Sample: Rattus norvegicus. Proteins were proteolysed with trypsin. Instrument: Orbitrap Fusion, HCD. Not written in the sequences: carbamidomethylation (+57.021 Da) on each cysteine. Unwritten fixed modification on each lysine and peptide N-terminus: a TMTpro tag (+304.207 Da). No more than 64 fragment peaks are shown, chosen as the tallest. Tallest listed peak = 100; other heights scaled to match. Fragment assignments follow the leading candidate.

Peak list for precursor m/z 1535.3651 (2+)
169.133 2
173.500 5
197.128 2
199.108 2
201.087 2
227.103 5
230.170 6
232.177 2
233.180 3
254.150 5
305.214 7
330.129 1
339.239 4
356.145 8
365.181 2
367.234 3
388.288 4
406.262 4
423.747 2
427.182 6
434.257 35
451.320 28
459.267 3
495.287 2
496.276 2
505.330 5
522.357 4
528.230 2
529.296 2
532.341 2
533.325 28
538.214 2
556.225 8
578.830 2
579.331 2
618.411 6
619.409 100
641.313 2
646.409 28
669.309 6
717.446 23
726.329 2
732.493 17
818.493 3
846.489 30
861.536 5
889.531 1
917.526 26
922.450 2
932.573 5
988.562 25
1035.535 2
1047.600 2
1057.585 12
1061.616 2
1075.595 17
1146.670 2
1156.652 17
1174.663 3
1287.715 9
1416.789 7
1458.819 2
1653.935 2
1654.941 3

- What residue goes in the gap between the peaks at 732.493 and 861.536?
  It works out to 129.043, which fits glutamate (E) (residue mass 129.043).

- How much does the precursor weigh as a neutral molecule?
  Mass (neutral) 3068.716 Da, computed as (m/z − 1.00728) × 2.

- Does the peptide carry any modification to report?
  No modification to report.

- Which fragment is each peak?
  451.32 is y1; 522.36 is y2; 619.41 is y3; 732.49 is y4; 861.54 is y5; 932.57 is y6; 1061.62 is y7; 1287.72 is y9; 1653.94 is y13; 434.26 is b1; 533.33 is b2; 646.41 is b3; 717.45 is b4; 846.49 is b5; 917.53 is b6; 988.56 is b7; 1075.60 is b8; 1174.66 is b9; 1416.79 is b11; 1057.59 is b8-H2O; 1156.65 is b9-H2O; 406.26 is a1; 505.33 is a2; 618.41 is a3; 818.49 is a5; 889.53 is a6; 1047.60 is a8; 1146.67 is a9; 169.13 is internal-PV-CO; 197.13 is internal-PV; 199.11 is internal-EP-CO; 201.09 is internal-AE; 227.10 is internal-EP; 254.15 is internal-PVG; 330.13 is internal-EEA; 356.15 is internal-PEE; 367.23 is internal-PVGL; 427.18 is internal-PEEA; 556.23 is internal-PEEAE; 669.31 is internal-PEEAEL; 305.21 is cleaved tag; 1654.94 is y13 isotope

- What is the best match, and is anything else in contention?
  #1 EVLAEAASVLEPVGLPEEAELPAK	very high, 99%

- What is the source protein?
  Outer kinetochore KNL1 complex subunit ZWINT (Zwint, Q8VIL3), residues 35 to 58.

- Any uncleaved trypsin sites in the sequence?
  Missed sites: 0.

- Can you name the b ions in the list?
  b1, b2, b3, b4, b5, b6, b7, b8, b9 and b11.

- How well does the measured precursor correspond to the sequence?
  The theoretical value, m/z 1535.3644, yields a relative error of +0.5 ppm.